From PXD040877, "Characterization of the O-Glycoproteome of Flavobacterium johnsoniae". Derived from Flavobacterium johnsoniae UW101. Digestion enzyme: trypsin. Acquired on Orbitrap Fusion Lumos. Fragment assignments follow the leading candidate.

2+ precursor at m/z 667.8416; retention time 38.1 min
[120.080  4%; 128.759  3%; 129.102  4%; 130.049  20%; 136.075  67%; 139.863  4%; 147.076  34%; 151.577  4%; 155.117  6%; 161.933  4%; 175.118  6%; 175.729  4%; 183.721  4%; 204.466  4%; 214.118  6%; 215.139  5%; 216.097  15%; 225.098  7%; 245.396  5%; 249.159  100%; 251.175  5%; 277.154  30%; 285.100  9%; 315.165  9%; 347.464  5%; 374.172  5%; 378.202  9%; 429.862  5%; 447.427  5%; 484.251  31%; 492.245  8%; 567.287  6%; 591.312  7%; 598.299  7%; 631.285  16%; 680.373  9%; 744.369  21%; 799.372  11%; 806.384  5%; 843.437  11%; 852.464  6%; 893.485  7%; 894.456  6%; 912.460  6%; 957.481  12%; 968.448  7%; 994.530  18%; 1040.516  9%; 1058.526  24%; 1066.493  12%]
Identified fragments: 147.076 = y1, 484.251 = y4, 631.285 = y5, 744.369 = y6, 843.437 = y7, 957.481 = y8, 1058.526 = y9, 277.154 = b2, 378.202 = b3, 492.245 = b4, 591.312 = b5, 130.049 = y1-NH3, 567.287 = y5-CH4SO, 680.373 = y6-CH4SO, 893.485 = y8-CH4SO, 994.530 = y9-CH4SO, 1040.516 = y9-H2O, 249.159 = a2, 214.118 = NV internal, 215.139 = LT internal, 216.097 = TN internal, 225.098 = HS internal, 285.100 = M(ox)H internal, 315.165 = TNV internal, 136.075 = immonium Y
Top hit: YLTNVLM(ox)HSLQ (99%)
Calculated mass: 1333.6700 Da | Bonds covered: 7 of 10 | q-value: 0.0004 | Organism: Flavobacterium johnsoniae | Measured neutral mass: 1333.669 Da | Cleavage: one end was not made by the enzyme | Order not shown by the fragments: Y1-L2, H8-L10